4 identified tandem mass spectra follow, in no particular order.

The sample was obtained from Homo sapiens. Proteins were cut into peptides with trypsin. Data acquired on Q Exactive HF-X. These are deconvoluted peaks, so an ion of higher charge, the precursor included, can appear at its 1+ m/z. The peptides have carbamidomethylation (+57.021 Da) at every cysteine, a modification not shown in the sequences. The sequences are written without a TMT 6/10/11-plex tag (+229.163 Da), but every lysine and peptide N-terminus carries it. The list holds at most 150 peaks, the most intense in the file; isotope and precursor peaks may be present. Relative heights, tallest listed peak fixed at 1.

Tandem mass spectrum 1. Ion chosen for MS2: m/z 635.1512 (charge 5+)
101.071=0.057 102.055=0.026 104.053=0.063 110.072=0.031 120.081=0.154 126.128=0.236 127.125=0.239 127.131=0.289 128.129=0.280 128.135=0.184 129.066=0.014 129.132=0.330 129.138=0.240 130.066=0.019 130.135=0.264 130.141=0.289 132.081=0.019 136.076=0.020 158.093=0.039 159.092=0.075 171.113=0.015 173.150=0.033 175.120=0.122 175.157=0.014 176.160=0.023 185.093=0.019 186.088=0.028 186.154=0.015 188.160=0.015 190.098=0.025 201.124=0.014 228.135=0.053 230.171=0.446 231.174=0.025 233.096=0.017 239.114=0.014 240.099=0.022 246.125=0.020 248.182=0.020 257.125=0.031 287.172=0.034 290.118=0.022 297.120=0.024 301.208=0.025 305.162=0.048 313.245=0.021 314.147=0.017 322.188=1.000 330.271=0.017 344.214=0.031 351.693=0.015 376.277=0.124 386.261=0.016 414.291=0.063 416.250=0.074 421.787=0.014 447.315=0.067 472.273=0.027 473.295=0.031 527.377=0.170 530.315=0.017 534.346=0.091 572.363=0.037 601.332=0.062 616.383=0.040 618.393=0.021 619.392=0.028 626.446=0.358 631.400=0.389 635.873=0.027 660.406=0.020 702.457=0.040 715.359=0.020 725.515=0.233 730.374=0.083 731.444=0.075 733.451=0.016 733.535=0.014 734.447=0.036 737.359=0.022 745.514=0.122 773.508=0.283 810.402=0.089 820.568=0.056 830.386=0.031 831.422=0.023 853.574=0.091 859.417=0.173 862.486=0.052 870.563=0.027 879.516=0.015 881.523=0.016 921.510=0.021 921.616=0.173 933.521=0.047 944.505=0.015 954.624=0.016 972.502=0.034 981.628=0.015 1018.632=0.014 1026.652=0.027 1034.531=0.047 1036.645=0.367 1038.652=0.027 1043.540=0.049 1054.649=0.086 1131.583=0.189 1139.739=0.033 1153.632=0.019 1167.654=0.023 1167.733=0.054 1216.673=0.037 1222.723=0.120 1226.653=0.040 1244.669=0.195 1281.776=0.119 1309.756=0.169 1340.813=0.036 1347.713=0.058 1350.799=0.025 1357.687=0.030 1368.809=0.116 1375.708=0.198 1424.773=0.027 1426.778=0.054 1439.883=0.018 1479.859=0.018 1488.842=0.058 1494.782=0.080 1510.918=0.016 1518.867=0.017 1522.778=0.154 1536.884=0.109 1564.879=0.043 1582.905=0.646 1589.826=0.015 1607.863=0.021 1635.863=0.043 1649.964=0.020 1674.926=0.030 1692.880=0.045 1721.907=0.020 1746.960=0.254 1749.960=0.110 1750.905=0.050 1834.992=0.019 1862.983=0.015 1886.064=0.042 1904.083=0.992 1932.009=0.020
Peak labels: y1 (376.277); y2 (733.535); y3 (820.568); y4 (921.616); y5 (1036.645); y6 (1222.723); y7 (1309.756); y9 (1479.859); y10 (1536.884); y11 (1649.964); b1 (344.214); b2 (472.273); b4 (715.359); b5 (830.386); b7 (1244.669); b8 (1375.708); b9 (1522.778); b10 (1635.863); b11 (1692.880); b13 (1862.983); y5-H2O (1018.632); y10-H2O (1518.867); b7-H2O (1226.653); b8-H2O (1357.687); b14-H2O (1932.009); a7 (1216.673); a8 (1347.713); a9 (1494.782); a10 (1607.863); a13 (1834.992); int. IGG (228.135); int. DGK (530.315); immonium Q (101.071); immonium M (104.053); immonium F (120.081); immonium W (159.092); tag ion (230.171); tag reporter (126.128); tag reporter (127.125); tag reporter (127.131); tag reporter (128.129); tag reporter (128.135); tag reporter (129.132); tag reporter (129.138); tag reporter (130.135); tag reporter (130.141); tag ion M+1 (231.174)
Match: NQQDDGKMFIGGLSWDTSKK
Probability correct: 99%
Runners-up: -

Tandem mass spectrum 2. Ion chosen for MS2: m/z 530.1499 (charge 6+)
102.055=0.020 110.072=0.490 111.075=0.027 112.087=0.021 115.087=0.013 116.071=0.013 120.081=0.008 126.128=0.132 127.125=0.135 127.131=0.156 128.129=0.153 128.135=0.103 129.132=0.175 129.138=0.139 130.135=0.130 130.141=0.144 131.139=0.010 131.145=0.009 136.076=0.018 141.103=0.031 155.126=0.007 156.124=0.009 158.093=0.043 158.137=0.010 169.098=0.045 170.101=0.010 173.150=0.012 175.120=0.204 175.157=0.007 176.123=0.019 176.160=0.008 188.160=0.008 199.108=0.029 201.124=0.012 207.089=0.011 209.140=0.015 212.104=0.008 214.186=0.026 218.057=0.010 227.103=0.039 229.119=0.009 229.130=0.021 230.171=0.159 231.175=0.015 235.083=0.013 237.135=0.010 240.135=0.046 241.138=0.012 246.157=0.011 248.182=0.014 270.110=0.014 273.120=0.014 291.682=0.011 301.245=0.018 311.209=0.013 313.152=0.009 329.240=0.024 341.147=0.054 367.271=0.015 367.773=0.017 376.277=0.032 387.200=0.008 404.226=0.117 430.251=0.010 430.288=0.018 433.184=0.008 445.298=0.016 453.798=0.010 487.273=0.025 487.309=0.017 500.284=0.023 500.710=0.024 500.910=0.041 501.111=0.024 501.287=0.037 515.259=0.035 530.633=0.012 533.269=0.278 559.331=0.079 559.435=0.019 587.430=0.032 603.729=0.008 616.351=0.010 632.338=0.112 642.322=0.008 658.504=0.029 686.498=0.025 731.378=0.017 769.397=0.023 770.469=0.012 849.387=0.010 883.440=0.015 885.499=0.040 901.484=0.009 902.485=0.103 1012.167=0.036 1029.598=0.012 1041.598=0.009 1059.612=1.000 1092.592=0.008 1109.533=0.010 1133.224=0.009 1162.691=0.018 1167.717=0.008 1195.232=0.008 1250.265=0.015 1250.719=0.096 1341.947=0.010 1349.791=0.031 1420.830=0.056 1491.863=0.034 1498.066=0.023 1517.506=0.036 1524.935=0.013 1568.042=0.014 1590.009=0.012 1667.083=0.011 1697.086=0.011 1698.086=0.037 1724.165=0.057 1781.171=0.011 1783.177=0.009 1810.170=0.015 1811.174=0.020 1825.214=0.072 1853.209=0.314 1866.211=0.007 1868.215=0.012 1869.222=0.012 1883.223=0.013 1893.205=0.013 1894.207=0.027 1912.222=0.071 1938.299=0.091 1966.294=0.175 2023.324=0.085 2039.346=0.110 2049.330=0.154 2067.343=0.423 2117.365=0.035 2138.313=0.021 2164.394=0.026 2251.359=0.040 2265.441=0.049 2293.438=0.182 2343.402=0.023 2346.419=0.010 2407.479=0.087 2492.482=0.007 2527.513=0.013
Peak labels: y1 (175.120); y2 (246.157); y4 (404.226); y5 (533.269); y6 (632.338); y7 (769.397); y8 (883.440); y10 (1109.533); b1 (587.430); b2 (686.498); b5 (1498.066); b7 (1724.165); b8 (1853.209); b9 (1966.294); b10 (2067.343); b11 (2164.394); b12 (2293.438); b13 (2407.479); y1-NH3 (158.093); y2-NH3 (229.130); y4-NH3 (387.200); y5-H2O (515.259); b10-H2O (2049.330); b13-H2O++ (1195.232); b14-NH3 (2527.513); a1 (559.435); a2 (658.504); a8 (1825.214); a9 (1938.299); a10 (2039.346); a12 (2265.441); int. TP (199.108); int. VE-CO (201.124); int. HV-CO (209.140); int. PE (227.103); int. VE (229.119); int. HV (237.135); int. PEN (341.147); int. PKKPEE (1167.717); immonium E (102.055); immonium H (110.072); immonium R-NH3 (112.087); tag ion (230.171); tag reporter (126.128); tag reporter (127.125); tag reporter (127.131); tag reporter (128.129); tag reporter (128.135); tag reporter (129.132); tag reporter (129.138); tag reporter (130.135); tag reporter (130.141); tag reporter (131.139); tag reporter (131.145); immonium H M+1 (111.075); y1 M+1 (176.123); tag ion M+1 (231.175)
Match: KVPKKPEEITPENHVEGTAR
Probability correct: 99%
Runners-up: -

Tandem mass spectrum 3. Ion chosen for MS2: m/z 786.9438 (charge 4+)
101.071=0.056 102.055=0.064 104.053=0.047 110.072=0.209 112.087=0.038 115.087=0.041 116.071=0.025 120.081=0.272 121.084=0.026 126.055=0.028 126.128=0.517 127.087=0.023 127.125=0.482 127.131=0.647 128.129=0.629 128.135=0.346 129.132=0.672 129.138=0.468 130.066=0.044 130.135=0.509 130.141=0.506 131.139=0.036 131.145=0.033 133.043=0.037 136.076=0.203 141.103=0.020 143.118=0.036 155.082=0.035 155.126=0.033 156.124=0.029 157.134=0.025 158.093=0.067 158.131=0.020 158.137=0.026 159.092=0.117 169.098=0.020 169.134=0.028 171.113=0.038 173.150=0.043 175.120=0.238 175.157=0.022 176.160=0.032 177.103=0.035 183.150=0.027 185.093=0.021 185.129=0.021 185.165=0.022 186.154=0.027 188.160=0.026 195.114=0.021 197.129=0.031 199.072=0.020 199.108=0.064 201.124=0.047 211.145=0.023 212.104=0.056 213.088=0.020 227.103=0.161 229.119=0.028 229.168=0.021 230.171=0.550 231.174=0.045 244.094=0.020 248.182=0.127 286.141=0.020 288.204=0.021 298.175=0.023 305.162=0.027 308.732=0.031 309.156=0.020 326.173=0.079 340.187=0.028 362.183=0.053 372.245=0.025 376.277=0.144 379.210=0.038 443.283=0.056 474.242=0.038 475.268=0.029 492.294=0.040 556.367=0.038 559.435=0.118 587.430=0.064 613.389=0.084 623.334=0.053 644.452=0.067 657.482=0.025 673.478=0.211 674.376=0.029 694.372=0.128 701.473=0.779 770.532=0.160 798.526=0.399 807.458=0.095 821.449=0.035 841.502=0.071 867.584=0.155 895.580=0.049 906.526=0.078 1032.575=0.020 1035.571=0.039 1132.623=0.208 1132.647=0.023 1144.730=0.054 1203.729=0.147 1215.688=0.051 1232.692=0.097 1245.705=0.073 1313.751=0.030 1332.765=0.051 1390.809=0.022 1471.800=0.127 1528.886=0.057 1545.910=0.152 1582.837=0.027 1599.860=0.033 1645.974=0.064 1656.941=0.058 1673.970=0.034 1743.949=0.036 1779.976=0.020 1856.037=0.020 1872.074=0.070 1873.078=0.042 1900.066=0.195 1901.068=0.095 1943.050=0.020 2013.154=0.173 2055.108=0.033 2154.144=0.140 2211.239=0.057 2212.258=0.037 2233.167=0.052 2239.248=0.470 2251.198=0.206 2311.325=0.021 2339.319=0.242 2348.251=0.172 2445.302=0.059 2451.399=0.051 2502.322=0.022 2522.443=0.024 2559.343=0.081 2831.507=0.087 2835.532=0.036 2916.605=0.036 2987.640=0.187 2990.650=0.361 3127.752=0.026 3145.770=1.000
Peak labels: y1 (175.120); y3 (379.210); y4 (492.294); y5 (623.334); y6 (694.372); y7 (807.458); y8 (906.526); y9 (1035.571); y10 (1132.623); y11 (1245.705); y13 (1471.800); y14 (1599.860); b1 (587.430); b2 (644.452); b3 (701.473); b4 (798.526); b5 (895.580); b8 (1203.729); b10 (1545.910); b11 (1673.970); b13 (1900.066); b14 (2013.154); b16 (2239.248); b18 (2451.399); b19 (2522.443); y1-NH3 (158.093); y2-NH3 (305.162); y3-NH3 (362.183); y4-NH3 (475.268); y14-NH3 (1582.837); y19-NH3 (2233.167); b10-NH3 (1528.886); b11-NH3 (1656.941); a1 (559.435); a3 (673.478); a4 (770.532); a5 (867.584); a11 (1645.974); a13 (1872.074); a16 (2211.239); int. GP-CO (127.087); int. LG-CO (143.118); int. GP (155.082); int. IA-CO (157.134); int. LG (171.113); int. LP-CO (183.150); int. IA (185.129); int. PP (195.114); int. PE-CO (199.108); int. EV-CO (201.124); int. LP (211.145); int. PN (212.104); int. PE (227.103); int. EV (229.119); int. PPN (309.156); int. PEV (326.173); int. PEL (340.187); immonium Q (101.071); immonium E (102.055); immonium M (104.053); immonium R-NH3 (112.087); immonium F (120.081); immonium W (159.092); tag ion (230.171); tag reporter (126.128); tag reporter (127.125); tag reporter (127.131); tag reporter (128.129); tag reporter (128.135); tag reporter (129.132); tag reporter (129.138); tag reporter (130.135); tag reporter (130.141); tag reporter (131.139); tag reporter (131.145); immonium F M+1 (121.084); tag ion M+1 (231.174); a13 M+1 (1873.078); b13 M+1 (1901.068); a16 M+1 (2212.258)
Match: KGGPPPPNWRQPELPEVIAMLGFR
Probability correct: 99%
Runners-up: -

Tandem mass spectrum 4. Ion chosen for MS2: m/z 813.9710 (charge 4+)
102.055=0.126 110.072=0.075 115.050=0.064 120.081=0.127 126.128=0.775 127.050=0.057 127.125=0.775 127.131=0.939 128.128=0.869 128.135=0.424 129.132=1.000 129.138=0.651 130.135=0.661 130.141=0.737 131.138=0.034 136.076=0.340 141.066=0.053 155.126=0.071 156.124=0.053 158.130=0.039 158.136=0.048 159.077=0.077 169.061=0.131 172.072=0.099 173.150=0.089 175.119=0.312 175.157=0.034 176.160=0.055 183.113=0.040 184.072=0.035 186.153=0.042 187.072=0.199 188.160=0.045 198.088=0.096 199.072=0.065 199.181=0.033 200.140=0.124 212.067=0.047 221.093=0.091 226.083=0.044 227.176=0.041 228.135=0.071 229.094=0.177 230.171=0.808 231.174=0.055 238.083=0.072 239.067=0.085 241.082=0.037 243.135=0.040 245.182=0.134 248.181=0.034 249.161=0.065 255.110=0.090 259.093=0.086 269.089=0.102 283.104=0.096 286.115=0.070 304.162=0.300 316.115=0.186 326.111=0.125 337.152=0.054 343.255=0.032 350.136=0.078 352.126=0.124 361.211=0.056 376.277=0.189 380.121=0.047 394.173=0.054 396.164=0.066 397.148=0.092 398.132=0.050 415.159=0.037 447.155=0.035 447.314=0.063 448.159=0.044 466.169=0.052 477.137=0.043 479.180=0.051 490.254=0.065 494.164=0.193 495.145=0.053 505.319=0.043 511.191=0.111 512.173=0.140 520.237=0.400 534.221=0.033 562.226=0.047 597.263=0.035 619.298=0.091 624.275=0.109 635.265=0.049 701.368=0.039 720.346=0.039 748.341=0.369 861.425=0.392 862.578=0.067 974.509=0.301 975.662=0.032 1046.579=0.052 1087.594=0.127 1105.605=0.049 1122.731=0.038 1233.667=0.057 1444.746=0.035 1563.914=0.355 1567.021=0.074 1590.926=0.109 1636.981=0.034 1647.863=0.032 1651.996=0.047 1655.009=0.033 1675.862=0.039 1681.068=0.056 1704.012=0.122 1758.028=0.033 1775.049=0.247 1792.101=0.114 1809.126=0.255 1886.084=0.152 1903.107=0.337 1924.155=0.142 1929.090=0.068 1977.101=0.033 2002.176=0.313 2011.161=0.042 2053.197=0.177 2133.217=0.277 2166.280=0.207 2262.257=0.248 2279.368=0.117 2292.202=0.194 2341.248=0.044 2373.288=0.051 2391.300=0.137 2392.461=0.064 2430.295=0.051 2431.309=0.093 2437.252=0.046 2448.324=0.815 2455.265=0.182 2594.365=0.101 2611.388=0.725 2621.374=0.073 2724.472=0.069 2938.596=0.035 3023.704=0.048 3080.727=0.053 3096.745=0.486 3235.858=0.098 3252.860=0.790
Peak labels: y1 (376.277); y2 (505.319); y3 (862.578); y4 (975.662); y5 (1122.731); y7 (1567.021); y8 (1681.068); y9 (1809.126); y10 (1924.155); y11 (2053.197); y12 (2166.280); y13 (2279.368); y14 (2392.461); b1 (361.211); b2 (490.254); b3 (619.298); b4 (748.341); b5 (861.425); b6 (974.509); b7 (1087.594); b10 (1444.746); b16 (2391.300); y9-NH3 (1792.101); b16-H2O (2373.288); a4 (720.346); p (3252.860); immonium E (102.055); immonium F (120.081); tag ion (230.171); tag reporter (126.128); tag reporter (127.125); tag reporter (127.131); tag reporter (128.128); tag reporter (128.135); tag reporter (129.132); tag reporter (129.138); tag reporter (130.135); tag reporter (130.141); tag reporter (131.138); tag ion M+1 (231.174)
Match: MEEEILLLEDQNSKFIKEK
Probability correct: 99%
Runners-up: -